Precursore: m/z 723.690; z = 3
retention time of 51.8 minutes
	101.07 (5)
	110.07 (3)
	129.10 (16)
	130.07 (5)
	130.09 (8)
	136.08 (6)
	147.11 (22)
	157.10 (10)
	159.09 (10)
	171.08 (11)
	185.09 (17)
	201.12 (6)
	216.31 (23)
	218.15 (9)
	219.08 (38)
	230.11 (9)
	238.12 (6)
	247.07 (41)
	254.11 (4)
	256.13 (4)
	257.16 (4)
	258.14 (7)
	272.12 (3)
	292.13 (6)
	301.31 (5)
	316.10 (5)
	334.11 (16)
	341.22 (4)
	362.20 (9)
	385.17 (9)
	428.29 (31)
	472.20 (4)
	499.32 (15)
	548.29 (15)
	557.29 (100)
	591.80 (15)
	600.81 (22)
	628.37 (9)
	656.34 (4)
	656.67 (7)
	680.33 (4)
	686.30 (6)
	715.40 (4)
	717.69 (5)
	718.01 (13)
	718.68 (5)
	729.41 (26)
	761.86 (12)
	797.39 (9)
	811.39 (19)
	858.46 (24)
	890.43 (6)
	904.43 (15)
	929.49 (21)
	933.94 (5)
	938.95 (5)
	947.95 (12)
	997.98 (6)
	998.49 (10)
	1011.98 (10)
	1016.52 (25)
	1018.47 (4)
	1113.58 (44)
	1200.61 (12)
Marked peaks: 147.11 y1 +K, 362.20 y3 +SQ, 548.29 y4 +W, 656.34 y17^3+, 1018.47 b10, 680.33 b13^2+ +RNA, 761.86 b14^2+ +Y, 811.39 b15^2+ +V, 904.43 b16^2+ +W, 947.95 b17^2+ +S, 1011.98 b18^2+ +Q, 129.10 y1-H2O, 130.09 y1-NH3, 257.16 y2-H2O, 258.14 y2-NH3, 717.69 p-H2O^3+, 718.01 p-NH3^3+, 101.07 imm(Q), 136.08 imm(Y), 159.09 imm(W), 656.67 y17^3+ M+1
Assignment: SDRIVTCGADRNAYVWSQK
How sure: 0.90
Runners-up: none in contention
Mods: none
Formula: C92H145N29O30S
Bonds covered: 8 of 18
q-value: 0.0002
Order not shown by the fragments: S1-D2, R3-D10, R11-A13

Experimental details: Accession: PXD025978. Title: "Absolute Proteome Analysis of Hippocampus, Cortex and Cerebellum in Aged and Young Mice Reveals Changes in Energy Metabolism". Source species: Mus musculus. Conditions of this sample: strain: C57BL/10J; extract: SDS lysate, MED FASP LysC and trypsin digest. The enzyme used for digestion was trypsin. The instrument in this experiment was Q Exactive HF; ions were fragmented by HCD.